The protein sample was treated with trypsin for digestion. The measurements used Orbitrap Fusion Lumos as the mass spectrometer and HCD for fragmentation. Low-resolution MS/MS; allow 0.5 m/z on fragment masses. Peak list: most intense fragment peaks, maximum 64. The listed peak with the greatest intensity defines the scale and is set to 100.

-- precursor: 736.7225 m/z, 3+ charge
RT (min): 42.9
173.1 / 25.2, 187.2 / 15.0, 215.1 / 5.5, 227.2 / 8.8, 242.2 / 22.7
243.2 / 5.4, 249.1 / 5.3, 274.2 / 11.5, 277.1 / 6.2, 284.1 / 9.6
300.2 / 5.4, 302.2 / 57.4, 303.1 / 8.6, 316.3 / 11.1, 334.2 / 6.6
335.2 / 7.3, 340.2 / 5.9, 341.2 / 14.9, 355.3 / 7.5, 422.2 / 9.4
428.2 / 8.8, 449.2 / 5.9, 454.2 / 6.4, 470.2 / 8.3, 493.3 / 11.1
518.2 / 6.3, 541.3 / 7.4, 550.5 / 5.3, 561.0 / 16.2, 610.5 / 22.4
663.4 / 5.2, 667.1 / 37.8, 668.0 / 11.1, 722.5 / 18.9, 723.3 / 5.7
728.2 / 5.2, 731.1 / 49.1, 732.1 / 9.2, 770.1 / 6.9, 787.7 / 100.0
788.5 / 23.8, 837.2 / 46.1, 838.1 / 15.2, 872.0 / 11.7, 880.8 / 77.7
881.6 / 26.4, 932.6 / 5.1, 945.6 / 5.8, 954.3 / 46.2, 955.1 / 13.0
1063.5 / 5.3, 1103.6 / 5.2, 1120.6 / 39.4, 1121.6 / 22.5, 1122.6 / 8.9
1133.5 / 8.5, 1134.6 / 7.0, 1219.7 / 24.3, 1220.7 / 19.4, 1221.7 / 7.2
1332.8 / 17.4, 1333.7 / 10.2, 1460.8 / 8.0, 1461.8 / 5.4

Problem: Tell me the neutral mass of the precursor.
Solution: Multiplying (m/z − 1.00728) by 3 gives a neutral mass of 2207.146 Da.

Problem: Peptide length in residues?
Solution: 21 residues long.

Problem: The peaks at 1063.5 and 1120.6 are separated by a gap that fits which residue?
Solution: That is a gap of 57.1, so it matches glycine (G) (residue mass 57.0).

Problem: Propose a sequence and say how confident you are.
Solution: DGEFSVLQLVGMLRGIASGMK
P(correct): 99%

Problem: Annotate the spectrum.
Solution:
787.7,y15 2+
880.8,y17 2+
302.2,b3
954.3,y18 2+
837.2,y16 2+
1120.6,y11
667.1,y13 2+
173.1,b2
1219.7,y12
1121.6,y11 M+1
610.5,y12 2+
1220.7,y12 M+1
1332.8,y13
561.0,y11 2+
274.2,a3
493.3,y5
1333.7,y13 M+1
284.1,b3-H2O
422.2,y4
1460.8,y14
355.3,y10 3+
335.2,y3
518.2,b5-H2O
449.2,b4
1461.8,y14 M+1
1063.5,y10
1103.6,y11-NH3
663.4,y7
932.6,y9